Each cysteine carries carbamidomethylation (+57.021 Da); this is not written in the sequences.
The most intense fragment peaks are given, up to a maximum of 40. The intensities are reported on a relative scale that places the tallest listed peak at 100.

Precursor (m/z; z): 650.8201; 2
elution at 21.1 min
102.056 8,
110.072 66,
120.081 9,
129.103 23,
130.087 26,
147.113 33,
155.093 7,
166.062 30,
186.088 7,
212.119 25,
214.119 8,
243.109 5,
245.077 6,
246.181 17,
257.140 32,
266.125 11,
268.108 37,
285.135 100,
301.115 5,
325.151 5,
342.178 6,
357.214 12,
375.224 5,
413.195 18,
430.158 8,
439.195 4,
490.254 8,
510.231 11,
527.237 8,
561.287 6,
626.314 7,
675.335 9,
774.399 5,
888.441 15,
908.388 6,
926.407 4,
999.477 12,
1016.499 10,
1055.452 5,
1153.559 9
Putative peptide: FHQNVNADEVK
P(correct): 99%
Modifications: none; Molecular formula: C56H85N17O19; Error: +3.8 ppm; Explained intensity: 80%; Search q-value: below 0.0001; Protein: Glutamate dehydrogenase (HMPREF9195_02299, A0AA87NKC4); Location: 76-86; Observed mass: 1299.626 Da; Stretches of unproven order: none
Fragment ions:
E immonium 102.056
H immonium 110.072
F immonium 120.081
y1-H2O 129.103
y1-NH3 130.087
y1 147.113
int NA 186.088
int NV 214.119
int QN 243.109
int DE 245.077
y2 246.181
a2 257.140
int HQ 266.125
b2 285.135
int NAD 301.115
int QNV 342.178
y3-H2O 357.214
y3 375.224
b3 413.195
int NADE 430.158
y4 490.254
b4 527.237
y5 561.287
b5 626.314
y6 675.335
y7 774.399
y8 888.441
b8 926.407
y9-NH3 999.477
y9 1016.499
b9 1055.452
y10 1153.559

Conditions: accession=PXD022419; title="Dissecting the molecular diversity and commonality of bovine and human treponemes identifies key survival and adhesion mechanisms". The sample: material: cell pellet. Digestion was done with trypsin. Source instrument: Q Exactive.